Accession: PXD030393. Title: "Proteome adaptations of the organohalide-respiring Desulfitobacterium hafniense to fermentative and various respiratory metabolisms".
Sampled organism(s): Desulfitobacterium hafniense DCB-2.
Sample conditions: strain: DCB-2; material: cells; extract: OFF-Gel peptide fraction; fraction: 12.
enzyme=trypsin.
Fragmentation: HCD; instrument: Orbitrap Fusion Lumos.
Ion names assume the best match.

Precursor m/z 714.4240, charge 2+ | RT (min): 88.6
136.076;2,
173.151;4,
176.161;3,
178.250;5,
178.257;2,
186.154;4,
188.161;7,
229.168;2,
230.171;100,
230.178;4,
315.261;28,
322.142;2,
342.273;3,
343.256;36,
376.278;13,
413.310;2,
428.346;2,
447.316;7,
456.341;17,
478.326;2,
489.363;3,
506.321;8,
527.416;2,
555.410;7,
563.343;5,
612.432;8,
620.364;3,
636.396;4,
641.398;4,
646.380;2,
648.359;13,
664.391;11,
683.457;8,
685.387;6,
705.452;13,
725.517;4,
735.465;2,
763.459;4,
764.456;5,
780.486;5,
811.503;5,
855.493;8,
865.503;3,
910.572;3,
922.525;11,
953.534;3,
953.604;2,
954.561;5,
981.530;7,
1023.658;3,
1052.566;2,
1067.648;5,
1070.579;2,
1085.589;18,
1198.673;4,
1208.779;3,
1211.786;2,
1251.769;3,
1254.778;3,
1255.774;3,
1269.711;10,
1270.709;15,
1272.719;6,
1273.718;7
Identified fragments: 376.28 y1, 447.32 y2, 764.46 y4, 865.50 y5, 922.53 y6, 1085.59 y7, 343.26 b1, 506.32 b2, 563.34 b3, 664.39 b4, 763.46 b5, 981.53 b6, 1052.57 b7, 648.36 y3-NH3, 646.38 b4-H2O, 315.26 a1, 478.33 a2, 636.40 a4, 735.47 a5, 953.53 a6, 322.14 int. YGT, 136.08 imm(Y), 230.17 tag ion
Likeliest peptide: [+229.1629]-IYGTVW[+31.9898]AK[+229.1629], probability 0.90
PTMs: a TMT 6/10/11-plex tag on the N-terminus, dioxidation on W6 and a TMT 6/10/11-plex tag on K8; Bond coverage: 7 of 7; Taxon: Desulfitobacterium hafniense